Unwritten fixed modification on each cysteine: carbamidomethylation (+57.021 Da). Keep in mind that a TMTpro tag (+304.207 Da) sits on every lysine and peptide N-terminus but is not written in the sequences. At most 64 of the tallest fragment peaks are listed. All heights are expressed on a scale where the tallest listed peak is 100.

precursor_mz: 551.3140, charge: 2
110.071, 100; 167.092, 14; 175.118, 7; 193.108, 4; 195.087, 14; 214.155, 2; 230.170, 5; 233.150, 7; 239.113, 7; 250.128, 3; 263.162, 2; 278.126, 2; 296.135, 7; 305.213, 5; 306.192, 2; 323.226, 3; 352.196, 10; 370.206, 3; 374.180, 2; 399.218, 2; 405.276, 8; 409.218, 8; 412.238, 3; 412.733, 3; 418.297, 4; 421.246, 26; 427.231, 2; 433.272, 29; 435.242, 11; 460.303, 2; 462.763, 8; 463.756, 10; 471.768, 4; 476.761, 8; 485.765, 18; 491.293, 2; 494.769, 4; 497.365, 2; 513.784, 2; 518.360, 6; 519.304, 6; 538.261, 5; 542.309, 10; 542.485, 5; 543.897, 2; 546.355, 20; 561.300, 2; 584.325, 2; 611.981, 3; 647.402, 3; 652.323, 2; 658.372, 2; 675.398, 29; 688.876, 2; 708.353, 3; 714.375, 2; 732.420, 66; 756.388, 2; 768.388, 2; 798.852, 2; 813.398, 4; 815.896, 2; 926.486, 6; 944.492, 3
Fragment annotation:
- imm(H), 110.071
- internal-GH-CO, 167.092
- internal-GH, 195.087
- y2, 233.150
- internal-HT, 239.113
- internal-GHT-H2O, 278.126
- internal-GHT, 296.135
- tag ion, 305.213
- y3-H2O, 352.196
- y3, 370.206
- a1, 405.276
- y4-H2O, 409.218
- y4, 427.231
- b1, 433.272
- b5++, 435.242
- b6-H2O++, 476.761
- b6++, 485.765
- a2, 518.360
- y5-H2O, 538.261
- precursor-H2O++, 542.309
- b2, 546.355
- a3, 647.402
- b3-NH3, 658.372
- b3, 675.398
- b4, 732.420
Match: QIEGHTI 98%
Modifications: only the fixed ones
Elemental formula: C42[13C]7H81N11[15N]2O15
Share of listed intensity explained: 72%
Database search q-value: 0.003
Protein: NADH dehydrogenase [ubiquinone] flavoprotein 1, mitochondrial (NDUFV1, P49821)
Residues: 418-424
Taxon: Homo sapiens
Measured neutral mass: 1100.613 Da
Specificity: one end was not made by the enzyme
Residues whose order the peaks leave open: none

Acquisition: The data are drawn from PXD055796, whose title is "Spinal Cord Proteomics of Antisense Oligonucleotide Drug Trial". Sample organism: Homo sapiens. Recorded for this sample: run type: fraction series; material: spinal cord tissue; extract: high-pH reversed-phase peptide fraction; fraction: 49. enzyme=trypsin. The fragmentation method was HCD, and the measurements were made on Orbitrap Astral.